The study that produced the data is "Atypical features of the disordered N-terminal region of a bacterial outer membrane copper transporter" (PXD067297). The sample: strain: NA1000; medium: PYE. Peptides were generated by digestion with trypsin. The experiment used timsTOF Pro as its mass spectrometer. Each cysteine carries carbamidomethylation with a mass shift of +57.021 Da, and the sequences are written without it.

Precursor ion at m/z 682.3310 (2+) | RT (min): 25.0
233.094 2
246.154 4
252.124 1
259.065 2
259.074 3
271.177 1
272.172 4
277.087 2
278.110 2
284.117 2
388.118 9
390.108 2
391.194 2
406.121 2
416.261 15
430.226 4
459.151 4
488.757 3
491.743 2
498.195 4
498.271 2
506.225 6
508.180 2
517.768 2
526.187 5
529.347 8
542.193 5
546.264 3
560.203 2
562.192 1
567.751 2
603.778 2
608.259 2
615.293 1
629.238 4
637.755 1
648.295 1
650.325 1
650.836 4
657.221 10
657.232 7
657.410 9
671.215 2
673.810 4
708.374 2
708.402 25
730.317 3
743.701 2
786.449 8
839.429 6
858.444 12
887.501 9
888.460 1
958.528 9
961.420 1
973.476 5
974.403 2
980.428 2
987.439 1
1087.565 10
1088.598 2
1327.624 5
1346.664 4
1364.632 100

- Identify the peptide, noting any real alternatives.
  EM[Oxidation]EATEQLGLAR (prob. 0.99)

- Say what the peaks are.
  m/z 246.154: y2
m/z 416.261: y4
m/z 529.347: y5
m/z 657.410: y6
m/z 786.449: y7
m/z 887.501: y8
m/z 958.528: y9
m/z 1087.565: y10
m/z 277.087: b2
m/z 406.121: b3
m/z 259.074: b2-H2O
m/z 388.118: b3-H2O
m/z 459.151: b4-H2O
m/z 560.203: b5-H2O
m/z 673.810: precursor-NH3^2
Looks chimeric with: SADDHMPLPEPR/2 at m/z 682.81, with y2 272.172, y4 498.271, b5 526.187, b6 657.232, y6 708.402